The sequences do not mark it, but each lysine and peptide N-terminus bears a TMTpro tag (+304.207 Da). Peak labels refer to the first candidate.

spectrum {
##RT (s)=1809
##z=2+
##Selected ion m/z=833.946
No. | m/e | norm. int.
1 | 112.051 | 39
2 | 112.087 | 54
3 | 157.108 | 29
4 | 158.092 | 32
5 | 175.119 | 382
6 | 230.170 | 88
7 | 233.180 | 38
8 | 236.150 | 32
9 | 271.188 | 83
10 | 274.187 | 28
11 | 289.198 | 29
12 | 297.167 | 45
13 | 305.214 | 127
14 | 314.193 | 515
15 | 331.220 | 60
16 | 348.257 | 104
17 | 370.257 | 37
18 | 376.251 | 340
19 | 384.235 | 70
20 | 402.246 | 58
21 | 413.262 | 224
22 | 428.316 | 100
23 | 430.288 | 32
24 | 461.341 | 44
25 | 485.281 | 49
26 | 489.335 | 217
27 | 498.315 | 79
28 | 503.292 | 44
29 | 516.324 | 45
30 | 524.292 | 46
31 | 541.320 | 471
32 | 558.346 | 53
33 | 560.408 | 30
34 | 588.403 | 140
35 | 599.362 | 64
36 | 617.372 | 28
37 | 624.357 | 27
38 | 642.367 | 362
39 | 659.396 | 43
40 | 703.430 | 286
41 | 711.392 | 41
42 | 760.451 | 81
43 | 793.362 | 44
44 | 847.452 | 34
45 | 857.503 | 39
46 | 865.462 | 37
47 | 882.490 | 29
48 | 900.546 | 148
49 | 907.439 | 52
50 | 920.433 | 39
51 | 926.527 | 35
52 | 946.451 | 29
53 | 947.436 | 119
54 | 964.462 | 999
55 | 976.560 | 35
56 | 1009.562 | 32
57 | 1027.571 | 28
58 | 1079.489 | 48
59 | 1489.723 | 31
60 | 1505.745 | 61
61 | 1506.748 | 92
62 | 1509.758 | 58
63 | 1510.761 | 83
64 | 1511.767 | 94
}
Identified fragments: {"y1 +R": 175.119, "y2 +R": 331.220, "y3 +V": 430.288, "y4 +Q": 558.346, "y5 +T": 659.396, "y7 +PC[+47.9847]": 907.439, "y8 +G": 964.462, "y9 +D": 1079.489, "b1 +A": 376.251, "b2 +L": 489.335, "b3 +V": 588.403, "b4 +D": 703.430, "b5 +G": 760.451, "b6 +P": 857.503, "y1-H2O": 157.108, "y1-NH3": 158.092, "y2-NH3": 314.193, "y3-NH3": 413.262, "y4-NH3": 541.320, "y5-NH3": 642.367, "y6-NH3": 793.362, "y8-H2O": 946.451, "y8-NH3": 947.436, "a1": 348.257, "a2": 461.341, "a3": 560.408, "int QVR": 384.235, "int TQVR": 485.281, "imm R-NH3": 112.087, "whole tag": 305.214}
Leading candidate: ALVDGPC[+47.9847]TQVRR [0.90]
Molecular formula: C62[13C]7H120N20[15N]2O23S
Share of listed intensity explained: 74%
Bonds covered: 11 of 11
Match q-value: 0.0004
Protein: Large ribosomal subunit protein eL14 (RPL14, P50914)
Species: Homo sapiens
Neutral mass: 1665.877 Da
Residues the ladder does not order: none

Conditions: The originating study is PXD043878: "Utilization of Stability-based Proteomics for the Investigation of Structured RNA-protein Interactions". The analysed material came from Homo sapiens. Experimental condition: strain: LNCaP; material: nuclear lysate. Enzyme: trypsin. Instrument = Orbitrap Exploris 480; fragmentation = HCD.